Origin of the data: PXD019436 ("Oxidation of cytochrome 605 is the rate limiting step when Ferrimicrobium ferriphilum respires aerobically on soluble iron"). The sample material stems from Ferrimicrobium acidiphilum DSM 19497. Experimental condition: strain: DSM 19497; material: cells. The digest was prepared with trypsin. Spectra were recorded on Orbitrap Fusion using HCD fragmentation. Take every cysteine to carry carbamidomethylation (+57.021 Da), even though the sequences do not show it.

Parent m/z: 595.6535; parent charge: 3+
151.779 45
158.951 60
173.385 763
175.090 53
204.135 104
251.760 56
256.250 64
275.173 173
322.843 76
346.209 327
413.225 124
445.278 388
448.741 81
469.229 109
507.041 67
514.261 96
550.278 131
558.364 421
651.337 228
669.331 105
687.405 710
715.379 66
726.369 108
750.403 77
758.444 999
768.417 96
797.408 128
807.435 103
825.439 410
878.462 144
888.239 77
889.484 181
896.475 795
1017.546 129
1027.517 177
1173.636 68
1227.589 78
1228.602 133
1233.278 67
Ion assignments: 204.135: y2 +GK, 275.173: y3 +A, 346.209: y4 +A, 445.278: y5 +V, 558.364: y6 +L, 687.405: y7 +E, 758.444: y8 +A, 889.484: y9 +M, 1017.546: y11 +GA, 768.417: b7, 825.439: b8 +G, 896.475: b9 +A, 1027.517: b10 +M, 1227.589: b12 +AE, 651.337: b6-H2O, 750.403: b7-H2O, 807.435: b8-H2O, 878.462: b9-H2O, 469.229: int. PIEE
Best candidate: VPIEETVGAMAELVAAGK 95%
Mods: none; Monoisotopic mass: 1783.9390 Da; Precursor mass error: -0.2 ppm; Bond coverage: 10 of 17; Protein: General stress protein 69 (yhdN3, A0A0D8FR33); Taxon: Ferrimicrobium acidiphilum; Residues whose order the peaks leave open: V1-V7, G17-K18